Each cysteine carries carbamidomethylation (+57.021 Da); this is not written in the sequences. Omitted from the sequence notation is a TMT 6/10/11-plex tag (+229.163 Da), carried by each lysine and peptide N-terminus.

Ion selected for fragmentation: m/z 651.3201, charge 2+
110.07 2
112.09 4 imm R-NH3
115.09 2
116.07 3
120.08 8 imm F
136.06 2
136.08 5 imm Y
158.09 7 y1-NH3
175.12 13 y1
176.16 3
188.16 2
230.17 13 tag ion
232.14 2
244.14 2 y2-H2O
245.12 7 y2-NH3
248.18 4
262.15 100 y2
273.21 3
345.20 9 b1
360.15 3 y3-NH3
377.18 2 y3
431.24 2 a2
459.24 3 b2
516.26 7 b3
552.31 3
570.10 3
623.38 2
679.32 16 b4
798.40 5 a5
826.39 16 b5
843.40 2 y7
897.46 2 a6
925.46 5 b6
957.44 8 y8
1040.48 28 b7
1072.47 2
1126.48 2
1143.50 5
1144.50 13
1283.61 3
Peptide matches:
1. DNGYFVDSR [99%]
Modifications: only the fixed ones | Molecular formula: C54[13C]4H85N14[15N]O19 | Calculated monoisotopic mass: 1300.6251 Da | Error: +0.4 ppm | Intensity explained: 83% | Cleavages seen: 8 of 8 | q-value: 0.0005 | Order not shown by the fragments: none

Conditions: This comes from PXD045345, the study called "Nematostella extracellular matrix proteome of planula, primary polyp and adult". Species: Nematostella vectensis. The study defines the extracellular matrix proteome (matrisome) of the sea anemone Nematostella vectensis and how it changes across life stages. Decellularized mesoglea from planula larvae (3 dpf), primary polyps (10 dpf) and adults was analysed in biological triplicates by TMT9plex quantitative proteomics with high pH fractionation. Conditions of this sample: material: decellularized mesoglea (extracellular matrix). Protein digestion was performed with trypsin. Measured on Q Exactive.